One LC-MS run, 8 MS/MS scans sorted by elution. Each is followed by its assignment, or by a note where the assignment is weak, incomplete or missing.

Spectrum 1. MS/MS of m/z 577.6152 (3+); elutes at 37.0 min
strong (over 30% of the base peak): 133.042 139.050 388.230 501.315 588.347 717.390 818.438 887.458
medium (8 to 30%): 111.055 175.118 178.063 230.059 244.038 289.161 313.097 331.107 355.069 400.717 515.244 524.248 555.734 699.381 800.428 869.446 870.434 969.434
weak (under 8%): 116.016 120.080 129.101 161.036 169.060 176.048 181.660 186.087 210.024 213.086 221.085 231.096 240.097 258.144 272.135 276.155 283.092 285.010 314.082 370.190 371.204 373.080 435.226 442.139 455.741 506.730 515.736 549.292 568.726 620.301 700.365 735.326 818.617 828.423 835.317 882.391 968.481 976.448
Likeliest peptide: AGGAGQQYGAHLGARC[Carbamidomethyl]R selected as M+1
Assignment confidence: 0.25
Annotation:
111.055 b2-H2O
133.042 Imm-C(cam)
175.118 y1
186.087 b3
435.226 y7(2+)
620.301 b14(2+)
869.446 y7

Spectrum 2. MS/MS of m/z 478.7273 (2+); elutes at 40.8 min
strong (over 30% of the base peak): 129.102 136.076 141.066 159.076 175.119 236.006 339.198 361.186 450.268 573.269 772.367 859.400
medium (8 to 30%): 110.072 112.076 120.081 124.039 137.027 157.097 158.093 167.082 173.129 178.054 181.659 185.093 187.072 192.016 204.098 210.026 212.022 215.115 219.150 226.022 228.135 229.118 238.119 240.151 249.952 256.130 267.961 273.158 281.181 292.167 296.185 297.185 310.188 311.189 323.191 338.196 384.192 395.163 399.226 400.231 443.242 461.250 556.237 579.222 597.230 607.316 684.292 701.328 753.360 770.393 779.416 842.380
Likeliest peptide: PSAQPDGER
Assignment confidence: 0.99
Annotation:
157.097 a2
158.093 y1-NH3
167.082 b2-H2O
175.119 y1
185.093 b2
228.135 a3
238.119 b3-H2O
256.130 b3
361.186 y3
384.192 b4
556.237 y5-NH3
573.269 y5
701.328 y6
772.367 y7
842.380 y8-NH3
859.400 y8

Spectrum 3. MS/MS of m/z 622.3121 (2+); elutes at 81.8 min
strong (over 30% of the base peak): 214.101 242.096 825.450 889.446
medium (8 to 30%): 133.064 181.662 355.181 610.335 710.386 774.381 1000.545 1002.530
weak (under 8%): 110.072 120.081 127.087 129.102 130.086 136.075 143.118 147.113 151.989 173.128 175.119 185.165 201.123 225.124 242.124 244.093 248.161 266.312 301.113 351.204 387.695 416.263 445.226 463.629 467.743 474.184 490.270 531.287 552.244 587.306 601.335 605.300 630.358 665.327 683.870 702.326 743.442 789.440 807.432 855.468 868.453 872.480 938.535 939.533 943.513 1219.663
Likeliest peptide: DQGAEIVDVAAR
Assignment confidence: 0.85
Annotation:
175.119 y1
244.093 b2
301.113 b3
416.263 y4
531.287 y5
630.358 y6
743.442 y7
855.468 y8-NH3
872.480 y8
943.513 y9
1000.545 y10

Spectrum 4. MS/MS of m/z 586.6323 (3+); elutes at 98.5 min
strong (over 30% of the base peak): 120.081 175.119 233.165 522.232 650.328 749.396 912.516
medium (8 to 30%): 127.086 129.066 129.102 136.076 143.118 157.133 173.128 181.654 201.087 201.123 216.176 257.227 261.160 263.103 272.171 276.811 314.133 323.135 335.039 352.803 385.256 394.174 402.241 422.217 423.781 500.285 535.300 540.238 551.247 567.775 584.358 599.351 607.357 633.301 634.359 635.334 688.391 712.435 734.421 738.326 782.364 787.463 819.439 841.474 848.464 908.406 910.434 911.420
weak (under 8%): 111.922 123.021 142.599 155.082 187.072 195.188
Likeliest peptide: EPNAQIEQVVDLW[Trp->Kynurenin]GR
Assignment confidence: 0.85
Annotation:
175.119 y1
323.135 b3-H2O
394.174 b4-H2O
422.217 y3
522.232 b5-H2O
535.300 y4
540.238 b5
633.301 y5-NH3
650.328 y5
749.396 y6
782.364 b7
848.464 y7
910.434 b8

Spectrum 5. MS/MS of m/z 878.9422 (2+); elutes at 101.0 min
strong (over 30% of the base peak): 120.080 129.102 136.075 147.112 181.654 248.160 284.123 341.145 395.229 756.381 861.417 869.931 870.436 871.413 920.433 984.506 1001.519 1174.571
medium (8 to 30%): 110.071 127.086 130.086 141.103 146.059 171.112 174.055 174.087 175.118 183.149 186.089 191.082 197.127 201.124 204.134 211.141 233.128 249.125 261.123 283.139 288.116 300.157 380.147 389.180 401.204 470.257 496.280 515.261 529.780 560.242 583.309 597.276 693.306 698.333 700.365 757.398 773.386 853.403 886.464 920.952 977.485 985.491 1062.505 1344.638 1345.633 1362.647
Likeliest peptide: ELDRLEDIW[Trp->Kynurenin]STFTK
Assignment confidence: 0.90
Annotation:
120.080 Imm-F
129.102 y1-H2O
130.086 y1-NH3
147.112 y1
248.160 y2
249.125 int. TF
395.229 y3
496.280 y4
583.309 y5
700.365 y11(2+)
756.381 b6
773.386 y6
853.403 b7-H2O
869.931 precursor-H2O(2+)
870.436 precursor-NH3(2+)
871.413 b7
886.464 y7
984.506 b8
1174.571 b9
1344.638 b11-H2O
1345.633 b11-NH3
1362.647 b11

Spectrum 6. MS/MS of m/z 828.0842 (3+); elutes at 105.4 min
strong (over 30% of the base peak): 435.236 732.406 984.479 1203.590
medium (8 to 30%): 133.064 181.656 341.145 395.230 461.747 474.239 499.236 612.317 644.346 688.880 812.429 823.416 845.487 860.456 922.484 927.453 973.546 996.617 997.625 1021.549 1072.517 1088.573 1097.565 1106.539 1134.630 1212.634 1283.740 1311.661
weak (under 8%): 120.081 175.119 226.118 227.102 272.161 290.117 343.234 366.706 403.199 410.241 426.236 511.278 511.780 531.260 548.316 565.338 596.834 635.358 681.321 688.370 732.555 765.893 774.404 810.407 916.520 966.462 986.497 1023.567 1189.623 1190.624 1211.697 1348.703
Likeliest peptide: AAM[Oxidation]LAGIGENAGVVDIGDGW[Trp->Kynurenin]AVTFK
Assignment confidence: 0.85
Annotation:
120.081 Imm-F
226.118 b3-CH4SO
272.161 int. AVT
290.117 b3
395.230 y3
403.199 b4
410.241 b5-CH4SO
474.239 b5
531.260 b6
565.338 y5
644.346 b7
812.429 y7
927.453 y8
966.462 y9-H2O
984.479 y9
1072.517 b12
1097.565 y10
1311.661 y12

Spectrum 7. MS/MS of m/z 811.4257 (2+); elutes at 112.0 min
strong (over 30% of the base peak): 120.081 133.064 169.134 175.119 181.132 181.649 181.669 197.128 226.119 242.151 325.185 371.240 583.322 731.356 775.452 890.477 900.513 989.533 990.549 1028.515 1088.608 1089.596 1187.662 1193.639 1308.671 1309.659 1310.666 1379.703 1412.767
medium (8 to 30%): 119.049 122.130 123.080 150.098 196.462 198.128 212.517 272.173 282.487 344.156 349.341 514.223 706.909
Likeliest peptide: AGIADGFVDALFTAPR selected as M+1
Assignment confidence: 0.99
Annotation:
120.081 Imm-F
175.119 y1
242.151 b3
272.173 y2
775.452 y7
890.477 y8
989.533 y9
1193.639 y11
1308.671 y12
1379.703 y13

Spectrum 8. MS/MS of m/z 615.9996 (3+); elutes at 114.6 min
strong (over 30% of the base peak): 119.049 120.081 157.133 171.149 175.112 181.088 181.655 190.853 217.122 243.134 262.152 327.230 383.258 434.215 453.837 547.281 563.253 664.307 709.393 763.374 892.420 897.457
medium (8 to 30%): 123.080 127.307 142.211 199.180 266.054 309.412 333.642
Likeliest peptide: IGSADLLGLLEVTEVC[Carbamidomethyl]R selected as M+1
Assignment confidence: 0.90
Annotation:
434.215 y3
563.253 y4
664.307 y5
709.393 b8-H2O
763.374 y6
892.420 y7

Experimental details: The sample was prepared from Mycobacterium tuberculosis H37Rv. The study uses induction of the ribosome-stalling toxin VapC4 in Mycobacterium tuberculosis to find newly synthesized proteins and help annotate open reading frames. A vapC4 expression plasmid was induced (or not) with anhydrotetracycline in a parental strain and a vapBC4 deletion strain, and nascent proteins were labelled and enriched. The digest was prepared with trypsin. The instrument in this experiment was Orbitrap Eclipse.